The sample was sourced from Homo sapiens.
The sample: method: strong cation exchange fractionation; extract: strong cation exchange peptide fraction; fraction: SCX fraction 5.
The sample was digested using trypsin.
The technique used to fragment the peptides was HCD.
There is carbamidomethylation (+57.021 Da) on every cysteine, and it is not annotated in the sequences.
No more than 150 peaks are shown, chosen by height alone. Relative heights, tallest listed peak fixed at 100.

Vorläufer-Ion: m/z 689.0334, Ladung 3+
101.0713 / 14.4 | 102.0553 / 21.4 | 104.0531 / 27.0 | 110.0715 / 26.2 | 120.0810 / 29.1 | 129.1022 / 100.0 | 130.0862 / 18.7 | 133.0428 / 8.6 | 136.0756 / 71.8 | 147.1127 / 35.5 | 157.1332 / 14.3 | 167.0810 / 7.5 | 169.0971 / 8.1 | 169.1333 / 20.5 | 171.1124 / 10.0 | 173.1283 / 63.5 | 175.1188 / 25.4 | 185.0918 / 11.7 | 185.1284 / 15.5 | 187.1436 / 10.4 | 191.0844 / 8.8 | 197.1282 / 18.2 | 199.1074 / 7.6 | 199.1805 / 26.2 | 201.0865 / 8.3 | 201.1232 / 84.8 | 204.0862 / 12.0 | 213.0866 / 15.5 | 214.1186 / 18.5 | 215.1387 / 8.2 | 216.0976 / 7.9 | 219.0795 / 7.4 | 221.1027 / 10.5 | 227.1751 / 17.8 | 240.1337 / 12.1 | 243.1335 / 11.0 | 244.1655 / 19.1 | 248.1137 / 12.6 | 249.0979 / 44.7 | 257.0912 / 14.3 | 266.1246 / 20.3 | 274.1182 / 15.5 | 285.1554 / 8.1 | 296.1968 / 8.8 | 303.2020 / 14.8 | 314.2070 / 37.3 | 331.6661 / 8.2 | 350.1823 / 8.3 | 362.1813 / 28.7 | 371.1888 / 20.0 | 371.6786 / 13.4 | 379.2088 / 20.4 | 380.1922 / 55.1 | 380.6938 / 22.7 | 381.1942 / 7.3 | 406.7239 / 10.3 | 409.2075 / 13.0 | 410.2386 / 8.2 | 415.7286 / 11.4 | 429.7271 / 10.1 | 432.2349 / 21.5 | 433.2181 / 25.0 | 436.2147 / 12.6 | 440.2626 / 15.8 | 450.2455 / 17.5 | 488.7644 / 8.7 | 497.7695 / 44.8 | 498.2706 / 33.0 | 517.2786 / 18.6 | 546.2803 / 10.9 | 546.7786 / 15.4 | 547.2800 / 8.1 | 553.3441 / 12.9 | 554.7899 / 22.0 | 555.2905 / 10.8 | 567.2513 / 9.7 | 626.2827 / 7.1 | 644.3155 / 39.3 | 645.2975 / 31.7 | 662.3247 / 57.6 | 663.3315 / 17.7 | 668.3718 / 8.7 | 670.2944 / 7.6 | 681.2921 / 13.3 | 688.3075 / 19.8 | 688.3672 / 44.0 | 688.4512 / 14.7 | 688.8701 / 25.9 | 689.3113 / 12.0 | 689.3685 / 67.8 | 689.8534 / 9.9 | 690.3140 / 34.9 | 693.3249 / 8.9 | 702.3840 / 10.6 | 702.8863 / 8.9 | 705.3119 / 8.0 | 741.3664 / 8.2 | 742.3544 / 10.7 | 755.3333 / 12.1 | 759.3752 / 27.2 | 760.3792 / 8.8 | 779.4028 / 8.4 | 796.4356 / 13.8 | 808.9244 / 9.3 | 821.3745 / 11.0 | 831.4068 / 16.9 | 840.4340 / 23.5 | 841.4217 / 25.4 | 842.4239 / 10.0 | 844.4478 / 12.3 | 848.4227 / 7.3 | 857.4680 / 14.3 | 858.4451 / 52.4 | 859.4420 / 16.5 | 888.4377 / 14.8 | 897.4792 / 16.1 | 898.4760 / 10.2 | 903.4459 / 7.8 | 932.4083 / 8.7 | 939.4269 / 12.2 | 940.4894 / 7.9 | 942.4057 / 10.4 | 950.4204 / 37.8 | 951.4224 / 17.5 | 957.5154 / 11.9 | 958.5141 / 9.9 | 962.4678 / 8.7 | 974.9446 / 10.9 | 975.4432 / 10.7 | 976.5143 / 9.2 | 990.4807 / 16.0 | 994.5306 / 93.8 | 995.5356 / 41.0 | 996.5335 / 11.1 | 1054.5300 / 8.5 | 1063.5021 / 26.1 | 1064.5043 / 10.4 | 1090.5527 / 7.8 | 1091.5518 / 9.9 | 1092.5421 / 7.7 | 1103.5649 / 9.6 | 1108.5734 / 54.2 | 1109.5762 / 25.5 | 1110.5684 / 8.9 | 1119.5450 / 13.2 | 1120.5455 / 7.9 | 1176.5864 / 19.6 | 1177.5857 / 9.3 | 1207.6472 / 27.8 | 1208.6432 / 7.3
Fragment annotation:
y1 +K: 147.1127
y3 +GV: 303.2020
y4 +H: 440.2626
y5 +L: 553.3441
y6 +D: 668.3718
y7 +Q: 796.4356
y8 +T: 897.4792
y9 +P: 994.5306
y9^2: 497.7695
y10 +N: 1108.5734
y10^2: 554.7899
y11 +V: 1207.6472
y13^2 +PV: 702.3840
b2 +QH: 266.1246
b3 +L: 379.2088
b4 +A: 450.2455
b6 +PD: 662.3247
b6^2: 331.6661
b7 +P: 759.3752
b7^2: 380.1922
b8 +V: 858.4451
b8^2: 429.7271
b9 +V: 957.5154
y1-H2O: 129.1022
y1-NH3: 130.0862
y7-NH3: 779.4028
y9-H2O: 976.5143
y9-H2O^2: 488.7644
y10-H2O: 1090.5527
y10-NH3: 1091.5518
y10-NH3^2: 546.2803
b2-H2O: 248.1137
b2-NH3: 249.0979
b3-NH3: 362.1813
b4-H2O: 432.2349
b4-NH3: 433.2181
b6-H2O: 644.3155
b6-NH3: 645.2975
b7-H2O: 741.3664
b7-NH3: 742.3544
b7-H2O^2: 371.1888
b7-NH3^2: 371.6786
b8-H2O: 840.4340
b8-NH3: 841.4217
b9-NH3: 940.4894
b10-NH3: 1054.5300
a1: 101.0713
internal LA-CO: 157.1332
internal AP: 169.0971
internal PV-CO: 169.1333
internal PT-CO: 171.1124
internal PD-CO: 185.0918
internal LA: 185.1284
internal PV: 197.1282
internal PT: 199.1074
internal PD: 213.0866
internal VN: 214.1186
internal PVV: 296.1968
internal PDPV: 409.2075
internal PVVN: 410.2386
imm H: 110.0715
b7^2 M+1: 380.6938
b7^2 M+2: 381.1942
y9^2 M+1: 498.2706
y10^2 M+1: 555.2905
b6 M+1: 663.3315
y13^2 M+1: 702.8863
b7 M+1: 760.3792
b8-NH3 M+1: 842.4239
b8 M+1: 859.4420
y8 M+1: 898.4760
b9 M+1: 958.5141
y9 M+1: 995.5356
y9 M+2: 996.5335
y10 M+1: 1109.5762
y11 M+1: 1208.6432
Peptide call: QHLAPDPVVNPTQDLHGVK
Posterior probability: 99%
Next best: none
Mods: none
Mass error: +1.5 ppm
Bonds covered: 15 of 18
Species: Homo sapiens